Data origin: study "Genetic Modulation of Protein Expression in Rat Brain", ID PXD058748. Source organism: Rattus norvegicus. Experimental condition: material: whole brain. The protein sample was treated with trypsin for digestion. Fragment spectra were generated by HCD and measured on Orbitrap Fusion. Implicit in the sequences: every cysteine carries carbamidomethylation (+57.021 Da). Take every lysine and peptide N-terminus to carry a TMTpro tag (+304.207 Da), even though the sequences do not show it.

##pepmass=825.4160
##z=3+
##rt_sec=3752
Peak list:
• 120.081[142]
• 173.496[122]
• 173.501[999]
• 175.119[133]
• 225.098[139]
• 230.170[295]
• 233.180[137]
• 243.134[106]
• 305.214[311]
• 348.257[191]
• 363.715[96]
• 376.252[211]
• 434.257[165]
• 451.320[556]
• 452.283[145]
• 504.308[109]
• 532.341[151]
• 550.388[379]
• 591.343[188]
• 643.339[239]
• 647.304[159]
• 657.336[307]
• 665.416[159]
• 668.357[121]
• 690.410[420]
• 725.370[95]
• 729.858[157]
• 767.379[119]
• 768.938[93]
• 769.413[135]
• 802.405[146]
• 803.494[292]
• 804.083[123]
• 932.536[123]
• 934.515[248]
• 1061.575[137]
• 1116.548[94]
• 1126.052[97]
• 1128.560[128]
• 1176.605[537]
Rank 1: AQSVLEEDHYGM[+15.9949]EDVK
Confidence in the match: 0.99
Chemical formula: C94[13C]14H170N22[15N]4O37S; Calculated monoisotopic mass: 2473.2292 Da; Precursor mass error: -1.2 ppm; Share of listed intensity explained: 55%; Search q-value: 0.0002; Species: Rattus norvegicus; Measured neutral mass: 2473.226 Da; Residues the ladder does not order: Y10-G11, M12-E13
Marked peaks: y1 451.32, y2 550.39, y3 665.42, b1 376.25, b2 504.31, b3 591.34, b4 690.41, b5 803.49, b6 932.54, b7 1061.58, b8 1176.61, b9++ 657.34, b11++ 767.38, y6-CH4SO 934.52, b10-H2O++ 729.86, a1 348.26, prec-CH4SO+++ 804.08, internal LE 243.13, whole tag 305.21